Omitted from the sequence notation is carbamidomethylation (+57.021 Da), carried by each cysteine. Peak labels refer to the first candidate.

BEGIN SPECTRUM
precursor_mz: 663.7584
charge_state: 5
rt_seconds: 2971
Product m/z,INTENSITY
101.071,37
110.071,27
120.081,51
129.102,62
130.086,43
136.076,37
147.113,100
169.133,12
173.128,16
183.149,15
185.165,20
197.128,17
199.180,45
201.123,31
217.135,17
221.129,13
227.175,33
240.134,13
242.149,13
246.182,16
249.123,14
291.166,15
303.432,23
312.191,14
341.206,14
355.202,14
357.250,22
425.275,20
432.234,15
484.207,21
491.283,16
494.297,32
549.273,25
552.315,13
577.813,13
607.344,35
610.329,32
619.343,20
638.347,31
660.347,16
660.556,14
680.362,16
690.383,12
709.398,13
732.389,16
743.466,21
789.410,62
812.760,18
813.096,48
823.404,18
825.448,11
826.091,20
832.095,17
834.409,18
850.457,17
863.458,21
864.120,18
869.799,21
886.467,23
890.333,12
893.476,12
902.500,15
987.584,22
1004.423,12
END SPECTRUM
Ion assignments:
  147.113 y1
  129.102 y1-H2O
  120.081 imm. F
  813.096 b21+++ M+1
  130.086 y1-NH3
  101.071 imm. Q
  610.329 b6
  638.347 y6
  110.071 imm. H
  886.467 y15++
  812.760 b21+++
  850.457 b22+++
  660.347 precursor-NH3^5
  491.283 y5
  291.166 y3
  355.202 b7++
  240.134 b3-H2O
  709.398 b7
Peptide call: SGLKSHVLQLTNHQVHRLEEELQFSLGSK (fairly high, 90%)
Calculated mass: 3313.7531 Da
Backbone bonds with an ion: 9 of 28
Neutral mass: 3313.756 Da
Residues the ladder does not order: S1-H6, L8-Q14, V15-E21, S25-L26, G27-S28

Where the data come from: Digested with trypsin. Tandem mass spectra were obtained on Q Exactive HF-X.